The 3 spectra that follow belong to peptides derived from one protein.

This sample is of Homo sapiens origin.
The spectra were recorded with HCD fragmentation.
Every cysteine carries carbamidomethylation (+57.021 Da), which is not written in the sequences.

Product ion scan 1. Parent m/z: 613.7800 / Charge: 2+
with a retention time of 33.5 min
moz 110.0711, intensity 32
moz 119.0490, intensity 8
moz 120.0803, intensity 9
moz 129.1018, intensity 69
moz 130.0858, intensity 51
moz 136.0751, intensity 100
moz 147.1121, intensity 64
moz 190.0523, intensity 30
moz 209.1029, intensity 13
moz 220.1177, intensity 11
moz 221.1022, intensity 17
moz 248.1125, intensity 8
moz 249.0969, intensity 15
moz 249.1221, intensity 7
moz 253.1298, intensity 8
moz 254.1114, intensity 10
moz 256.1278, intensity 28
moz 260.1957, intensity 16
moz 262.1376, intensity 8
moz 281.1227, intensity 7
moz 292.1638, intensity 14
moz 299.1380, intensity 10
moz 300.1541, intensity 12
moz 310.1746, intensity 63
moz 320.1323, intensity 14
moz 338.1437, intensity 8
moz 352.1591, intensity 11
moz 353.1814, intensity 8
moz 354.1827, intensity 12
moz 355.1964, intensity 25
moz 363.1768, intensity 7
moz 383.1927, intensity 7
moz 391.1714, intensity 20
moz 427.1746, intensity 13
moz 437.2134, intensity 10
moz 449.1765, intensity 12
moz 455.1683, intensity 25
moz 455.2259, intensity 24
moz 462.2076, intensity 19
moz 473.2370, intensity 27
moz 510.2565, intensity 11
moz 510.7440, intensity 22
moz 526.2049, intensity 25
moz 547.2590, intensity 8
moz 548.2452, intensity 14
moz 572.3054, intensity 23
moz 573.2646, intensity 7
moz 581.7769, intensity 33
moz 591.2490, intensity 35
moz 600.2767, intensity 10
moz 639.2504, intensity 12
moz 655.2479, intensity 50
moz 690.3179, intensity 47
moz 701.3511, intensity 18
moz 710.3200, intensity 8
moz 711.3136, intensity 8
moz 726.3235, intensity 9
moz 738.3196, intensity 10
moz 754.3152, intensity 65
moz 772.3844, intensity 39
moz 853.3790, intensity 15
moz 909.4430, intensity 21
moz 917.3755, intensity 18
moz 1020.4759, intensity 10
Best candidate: (+42.01)-M(+15.99)QHAEVYYK (prob. 0.90)
Labelled peaks:
moz 110.0711, intensity 32, annotation immonium H
moz 119.0490, intensity 8, annotation none
moz 120.0803, intensity 9, annotation none
moz 129.1018, intensity 69, annotation y1-H2O
moz 130.0858, intensity 51, annotation y1-NH3
moz 136.0751, intensity 100, annotation immonium Y
moz 147.1121, intensity 64, annotation y1
moz 190.0523, intensity 30, annotation b1
moz 209.1029, intensity 13, annotation int. HA
moz 220.1177, intensity 11, annotation none
moz 221.1022, intensity 17, annotation none
moz 248.1125, intensity 8, annotation none
moz 249.0969, intensity 15, annotation none
moz 249.1221, intensity 7, annotation none
moz 253.1298, intensity 8, annotation none
moz 254.1114, intensity 10, annotation b2-CH4SO
moz 256.1278, intensity 28, annotation none
moz 260.1957, intensity 16, annotation none
moz 262.1376, intensity 8, annotation none
moz 281.1227, intensity 7, annotation none
moz 292.1638, intensity 14, annotation y2-H2O
moz 299.1380, intensity 10, annotation none
moz 300.1541, intensity 12, annotation int. AEV
moz 310.1746, intensity 63, annotation y2
moz 320.1323, intensity 14, annotation int. HAE-H2O
moz 338.1437, intensity 8, annotation int. HAE
moz 352.1591, intensity 11, annotation none
moz 353.1814, intensity 8, annotation none
moz 354.1827, intensity 12, annotation none
moz 355.1964, intensity 25, annotation none
moz 363.1768, intensity 7, annotation none
moz 383.1927, intensity 7, annotation none
moz 391.1714, intensity 20, annotation b3-CH4SO
moz 427.1746, intensity 13, annotation a3
moz 437.2134, intensity 10, annotation int. HAEV
moz 449.1765, intensity 12, annotation none
moz 455.1683, intensity 25, annotation b3
moz 455.2259, intensity 24, annotation y7^2
moz 462.2076, intensity 19, annotation b4-CH4SO
moz 473.2370, intensity 27, annotation y3
moz 510.2565, intensity 11, annotation none
moz 510.7440, intensity 22, annotation y8-NH3^2
moz 526.2049, intensity 25, annotation b4
moz 547.2590, intensity 8, annotation none
moz 548.2452, intensity 14, annotation none
moz 572.3054, intensity 23, annotation y4
moz 573.2646, intensity 7, annotation none
moz 581.7769, intensity 33, annotation p-CH4SO^2
moz 591.2490, intensity 35, annotation b5-CH4SO
moz 600.2767, intensity 10, annotation none
moz 639.2504, intensity 12, annotation none
moz 655.2479, intensity 50, annotation b5
moz 690.3179, intensity 47, annotation b6-CH4SO
moz 701.3511, intensity 18, annotation y5
moz 710.3200, intensity 8, annotation none
moz 711.3136, intensity 8, annotation none
moz 726.3235, intensity 9, annotation a6
moz 738.3196, intensity 10, annotation none
moz 754.3152, intensity 65, annotation b6
moz 772.3844, intensity 39, annotation y6
moz 853.3790, intensity 15, annotation b7-CH4SO
moz 909.4430, intensity 21, annotation y7
moz 917.3755, intensity 18, annotation b7
moz 1020.4759, intensity 10, annotation y8-NH3

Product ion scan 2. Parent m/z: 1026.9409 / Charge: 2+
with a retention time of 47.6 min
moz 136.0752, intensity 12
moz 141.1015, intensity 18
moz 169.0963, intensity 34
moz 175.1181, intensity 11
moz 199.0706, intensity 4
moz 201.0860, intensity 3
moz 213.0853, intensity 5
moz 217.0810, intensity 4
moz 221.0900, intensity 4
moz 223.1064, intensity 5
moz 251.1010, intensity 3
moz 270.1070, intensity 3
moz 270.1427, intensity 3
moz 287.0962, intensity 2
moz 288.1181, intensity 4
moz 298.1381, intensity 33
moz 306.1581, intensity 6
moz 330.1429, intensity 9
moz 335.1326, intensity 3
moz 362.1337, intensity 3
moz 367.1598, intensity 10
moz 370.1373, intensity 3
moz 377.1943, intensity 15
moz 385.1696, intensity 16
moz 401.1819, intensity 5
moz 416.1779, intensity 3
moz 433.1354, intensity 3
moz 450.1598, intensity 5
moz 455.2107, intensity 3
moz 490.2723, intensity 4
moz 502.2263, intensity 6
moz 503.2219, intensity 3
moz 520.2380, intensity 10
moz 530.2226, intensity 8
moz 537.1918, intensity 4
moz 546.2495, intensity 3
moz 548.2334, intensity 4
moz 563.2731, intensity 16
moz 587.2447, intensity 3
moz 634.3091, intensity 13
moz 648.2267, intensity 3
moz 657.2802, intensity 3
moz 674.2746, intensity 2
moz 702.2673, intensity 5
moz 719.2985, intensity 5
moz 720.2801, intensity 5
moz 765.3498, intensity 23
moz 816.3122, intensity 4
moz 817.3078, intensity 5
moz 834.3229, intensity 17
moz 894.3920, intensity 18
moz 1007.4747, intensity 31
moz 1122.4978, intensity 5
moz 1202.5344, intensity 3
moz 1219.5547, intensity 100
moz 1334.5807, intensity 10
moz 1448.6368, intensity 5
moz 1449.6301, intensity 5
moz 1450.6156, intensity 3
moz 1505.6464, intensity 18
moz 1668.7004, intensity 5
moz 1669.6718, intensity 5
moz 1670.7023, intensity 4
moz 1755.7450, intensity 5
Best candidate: PAESYGNDPDIEMAWAMR (prob. 0.99)
Labelled peaks:
moz 136.0752, intensity 12, annotation immonium Y
moz 141.1015, intensity 18, annotation a2
moz 169.0963, intensity 34, annotation b2
moz 175.1181, intensity 11, annotation y1
moz 199.0706, intensity 4, annotation int. ES-H2O
moz 201.0860, intensity 3, annotation int. AE
moz 213.0853, intensity 5, annotation int. DP
moz 217.0810, intensity 4, annotation int. ES
moz 221.0900, intensity 4, annotation int. YG
moz 223.1064, intensity 5, annotation int. SY-CO
moz 251.1010, intensity 3, annotation int. SY
moz 270.1070, intensity 3, annotation int. AES-H2O
moz 270.1427, intensity 3, annotation a3
moz 287.0962, intensity 2, annotation int. GND
moz 288.1181, intensity 4, annotation int. AES
moz 298.1381, intensity 33, annotation b3
moz 306.1581, intensity 6, annotation y2
moz 330.1429, intensity 9, annotation none
moz 335.1326, intensity 3, annotation int. YGN
moz 362.1337, intensity 3, annotation none
moz 367.1598, intensity 10, annotation b4-H2O
moz 370.1373, intensity 3, annotation none
moz 377.1943, intensity 15, annotation y3
moz 385.1696, intensity 16, annotation b4
moz 401.1819, intensity 5, annotation none
moz 416.1779, intensity 3, annotation none
moz 433.1354, intensity 3, annotation none
moz 450.1598, intensity 5, annotation int. YGND
moz 455.2107, intensity 3, annotation int. PDIE
moz 490.2723, intensity 4, annotation none
moz 502.2263, intensity 6, annotation none
moz 503.2219, intensity 3, annotation none
moz 520.2380, intensity 10, annotation a5
moz 530.2226, intensity 8, annotation b5-H2O
moz 537.1918, intensity 4, annotation none
moz 546.2495, intensity 3, annotation y4-NH3
moz 548.2334, intensity 4, annotation b5
moz 563.2731, intensity 16, annotation y4
moz 587.2447, intensity 3, annotation b6-H2O
moz 634.3091, intensity 13, annotation y5
moz 648.2267, intensity 3, annotation none
moz 657.2802, intensity 3, annotation none
moz 674.2746, intensity 2, annotation none
moz 702.2673, intensity 5, annotation b7-NH3
moz 719.2985, intensity 5, annotation b7
moz 720.2801, intensity 5, annotation none
moz 765.3498, intensity 23, annotation y6
moz 816.3122, intensity 4, annotation b8-H2O
moz 817.3078, intensity 5, annotation none
moz 834.3229, intensity 17, annotation b8
moz 894.3920, intensity 18, annotation y7
moz 1007.4747, intensity 31, annotation y8
moz 1122.4978, intensity 5, annotation y9
moz 1202.5344, intensity 3, annotation y10-NH3
moz 1219.5547, intensity 100, annotation y10
moz 1334.5807, intensity 10, annotation y11
moz 1448.6368, intensity 5, annotation none
moz 1449.6301, intensity 5, annotation none
moz 1450.6156, intensity 3, annotation none
moz 1505.6464, intensity 18, annotation y13
moz 1668.7004, intensity 5, annotation y14
moz 1669.6718, intensity 5, annotation none
moz 1670.7023, intensity 4, annotation none
moz 1755.7450, intensity 5, annotation y15

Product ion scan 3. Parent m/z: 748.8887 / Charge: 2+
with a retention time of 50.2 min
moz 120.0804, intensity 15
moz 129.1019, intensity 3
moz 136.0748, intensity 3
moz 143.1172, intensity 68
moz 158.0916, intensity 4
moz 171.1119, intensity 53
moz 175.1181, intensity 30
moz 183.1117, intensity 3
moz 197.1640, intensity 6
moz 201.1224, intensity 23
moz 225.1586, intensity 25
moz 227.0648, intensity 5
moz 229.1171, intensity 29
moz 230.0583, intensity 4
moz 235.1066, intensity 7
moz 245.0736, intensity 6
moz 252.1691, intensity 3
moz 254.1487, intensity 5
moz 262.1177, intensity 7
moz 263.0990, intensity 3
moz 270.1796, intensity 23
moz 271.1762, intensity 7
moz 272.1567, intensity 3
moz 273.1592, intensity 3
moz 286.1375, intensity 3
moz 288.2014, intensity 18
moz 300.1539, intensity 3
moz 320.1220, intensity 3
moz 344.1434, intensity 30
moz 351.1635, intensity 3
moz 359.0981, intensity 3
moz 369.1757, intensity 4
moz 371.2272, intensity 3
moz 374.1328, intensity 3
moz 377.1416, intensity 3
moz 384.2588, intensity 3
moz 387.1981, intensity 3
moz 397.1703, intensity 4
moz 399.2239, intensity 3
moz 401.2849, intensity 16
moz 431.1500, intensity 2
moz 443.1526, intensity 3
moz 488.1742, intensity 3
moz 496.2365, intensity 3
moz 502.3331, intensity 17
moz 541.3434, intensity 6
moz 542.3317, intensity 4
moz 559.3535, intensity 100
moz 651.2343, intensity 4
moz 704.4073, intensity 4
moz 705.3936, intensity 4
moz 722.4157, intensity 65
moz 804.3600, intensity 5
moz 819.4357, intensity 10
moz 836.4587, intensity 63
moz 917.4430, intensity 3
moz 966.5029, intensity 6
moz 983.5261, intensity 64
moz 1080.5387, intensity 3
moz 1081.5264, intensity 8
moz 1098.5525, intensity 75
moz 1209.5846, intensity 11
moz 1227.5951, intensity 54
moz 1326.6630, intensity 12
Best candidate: GIVEDFNYGTLLR (prob. 0.99)
Labelled peaks:
moz 120.0804, intensity 15, annotation immonium F
moz 129.1019, intensity 3, annotation none
moz 136.0748, intensity 3, annotation immonium Y
moz 143.1172, intensity 68, annotation a2
moz 158.0916, intensity 4, annotation y1-NH3
moz 171.1119, intensity 53, annotation b2
moz 175.1181, intensity 30, annotation y1
moz 183.1117, intensity 3, annotation none
moz 197.1640, intensity 6, annotation none
moz 201.1224, intensity 23, annotation int. VE-CO
moz 225.1586, intensity 25, annotation none
moz 227.0648, intensity 5, annotation int. ED-H2O
moz 229.1171, intensity 29, annotation int. VE
moz 230.0583, intensity 4, annotation none
moz 235.1066, intensity 7, annotation int. DF-CO
moz 245.0736, intensity 6, annotation int. ED
moz 252.1691, intensity 3, annotation b3-H2O
moz 254.1487, intensity 5, annotation int. GTL-H2O
moz 262.1177, intensity 7, annotation int. FN
moz 263.0990, intensity 3, annotation int. DF
moz 270.1796, intensity 23, annotation b3
moz 271.1762, intensity 7, annotation y2-NH3
moz 272.1567, intensity 3, annotation int. GTL
moz 273.1592, intensity 3, annotation none
moz 286.1375, intensity 3, annotation none
moz 288.2014, intensity 18, annotation y2
moz 300.1539, intensity 3, annotation none
moz 320.1220, intensity 3, annotation none
moz 344.1434, intensity 30, annotation int. VED
moz 351.1635, intensity 3, annotation none
moz 359.0981, intensity 3, annotation none
moz 369.1757, intensity 4, annotation none
moz 371.2272, intensity 3, annotation a4
moz 374.1328, intensity 3, annotation none
moz 377.1416, intensity 3, annotation int. DFN
moz 384.2588, intensity 3, annotation y3-NH3
moz 387.1981, intensity 3, annotation none
moz 397.1703, intensity 4, annotation none
moz 399.2239, intensity 3, annotation b4
moz 401.2849, intensity 16, annotation y3
moz 431.1500, intensity 2, annotation none
moz 443.1526, intensity 3, annotation none
moz 488.1742, intensity 3, annotation none
moz 496.2365, intensity 3, annotation b5-H2O
moz 502.3331, intensity 17, annotation y4
moz 541.3434, intensity 6, annotation y5-H2O
moz 542.3317, intensity 4, annotation y5-NH3
moz 559.3535, intensity 100, annotation y5
moz 651.2343, intensity 4, annotation none
moz 704.4073, intensity 4, annotation y6-H2O
moz 705.3936, intensity 4, annotation y6-NH3
moz 722.4157, intensity 65, annotation y6
moz 804.3600, intensity 5, annotation none
moz 819.4357, intensity 10, annotation y7-NH3
moz 836.4587, intensity 63, annotation y7
moz 917.4430, intensity 3, annotation none
moz 966.5029, intensity 6, annotation y8-NH3
moz 983.5261, intensity 64, annotation y8
moz 1080.5387, intensity 3, annotation y9-H2O
moz 1081.5264, intensity 8, annotation y9-NH3
moz 1098.5525, intensity 75, annotation y9
moz 1209.5846, intensity 11, annotation none
moz 1227.5951, intensity 54, annotation y10
moz 1326.6630, intensity 12, annotation y11

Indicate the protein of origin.
Protein PBDC1 (PBDC1, Q9BVG4).

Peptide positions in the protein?
PAESYGNDPDIEMAWAMR (25-42), MQHAEVYYK (44-52), GIVEDFNYGTLLR (110-122).

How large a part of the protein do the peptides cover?
Covered: 40 of 233 residues = 17%.